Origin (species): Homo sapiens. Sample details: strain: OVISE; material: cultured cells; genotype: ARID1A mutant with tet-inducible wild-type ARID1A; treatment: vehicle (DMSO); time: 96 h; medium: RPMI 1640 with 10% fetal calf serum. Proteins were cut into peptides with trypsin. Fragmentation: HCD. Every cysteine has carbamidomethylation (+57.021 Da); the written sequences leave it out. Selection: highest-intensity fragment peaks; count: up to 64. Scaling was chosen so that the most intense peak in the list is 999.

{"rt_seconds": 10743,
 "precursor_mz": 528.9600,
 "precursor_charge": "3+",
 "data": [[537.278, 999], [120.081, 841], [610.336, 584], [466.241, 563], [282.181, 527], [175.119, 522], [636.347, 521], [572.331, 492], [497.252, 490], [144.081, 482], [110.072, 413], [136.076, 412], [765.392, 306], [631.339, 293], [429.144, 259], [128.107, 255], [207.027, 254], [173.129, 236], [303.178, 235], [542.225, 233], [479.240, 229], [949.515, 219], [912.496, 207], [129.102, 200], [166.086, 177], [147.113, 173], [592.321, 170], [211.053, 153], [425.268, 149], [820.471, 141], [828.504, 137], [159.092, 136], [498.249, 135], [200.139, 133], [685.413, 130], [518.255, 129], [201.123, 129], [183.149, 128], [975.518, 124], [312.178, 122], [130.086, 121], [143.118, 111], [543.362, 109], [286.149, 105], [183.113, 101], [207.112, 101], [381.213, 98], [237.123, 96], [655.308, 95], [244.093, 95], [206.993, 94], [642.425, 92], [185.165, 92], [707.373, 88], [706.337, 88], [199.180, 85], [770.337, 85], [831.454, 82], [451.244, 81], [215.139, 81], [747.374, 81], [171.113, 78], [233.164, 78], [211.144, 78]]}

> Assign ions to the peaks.
y_1+ +R at 175.119; y_2+ +Q at 303.178; y_3+ +Y at 466.241; y_4+ +A at 537.278; y_5+ +V at 636.347; y_6+ +E at 765.392; y_8+ +PL at 975.518; b_4+ at 497.252; b_5+ +L at 610.336; b_7+ +PL at 820.471; b_8+ +E at 949.515; y_2-NH3+ at 286.149; y_6-H2O+ at 747.374; b_4-H2O+ at 479.240; b_5-H2O+ at 592.321; a_1+ at 128.107; int VA-CO at 143.118; int VA at 171.113; int LP-CO at 183.149; int LP at 211.144; immonium H at 110.072; immonium F at 120.081; immonium Y at 136.076

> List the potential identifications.
(ac)-LGFHLPLEVAYQR (very high, 99%)